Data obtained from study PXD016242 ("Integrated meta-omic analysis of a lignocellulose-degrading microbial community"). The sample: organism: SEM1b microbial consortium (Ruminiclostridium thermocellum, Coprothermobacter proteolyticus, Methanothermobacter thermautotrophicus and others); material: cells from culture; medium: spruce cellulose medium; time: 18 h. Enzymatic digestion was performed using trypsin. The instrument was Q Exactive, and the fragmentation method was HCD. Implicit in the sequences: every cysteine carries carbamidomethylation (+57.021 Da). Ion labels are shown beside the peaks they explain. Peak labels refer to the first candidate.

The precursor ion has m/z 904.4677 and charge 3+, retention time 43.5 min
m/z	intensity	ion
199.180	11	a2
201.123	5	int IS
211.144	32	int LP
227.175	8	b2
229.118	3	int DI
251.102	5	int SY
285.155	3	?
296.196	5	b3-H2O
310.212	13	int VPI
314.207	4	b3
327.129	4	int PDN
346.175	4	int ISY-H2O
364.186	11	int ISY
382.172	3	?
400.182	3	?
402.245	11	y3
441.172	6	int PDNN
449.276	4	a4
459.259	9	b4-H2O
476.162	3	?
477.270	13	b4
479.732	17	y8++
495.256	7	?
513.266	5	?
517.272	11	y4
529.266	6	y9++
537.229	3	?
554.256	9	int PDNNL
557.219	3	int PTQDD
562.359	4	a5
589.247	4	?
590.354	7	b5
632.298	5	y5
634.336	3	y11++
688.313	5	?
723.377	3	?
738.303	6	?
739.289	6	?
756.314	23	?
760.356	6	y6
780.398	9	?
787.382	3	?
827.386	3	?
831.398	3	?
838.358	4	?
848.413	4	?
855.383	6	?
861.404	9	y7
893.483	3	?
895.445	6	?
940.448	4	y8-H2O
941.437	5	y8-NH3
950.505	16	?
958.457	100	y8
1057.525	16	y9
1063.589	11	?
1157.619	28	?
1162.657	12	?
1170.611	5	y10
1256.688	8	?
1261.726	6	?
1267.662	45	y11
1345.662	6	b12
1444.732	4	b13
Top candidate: LISYLPDNNLSDVPIVPTQDDINR (99%)
Formula: C119H191N31O41
Matched intensity: 68%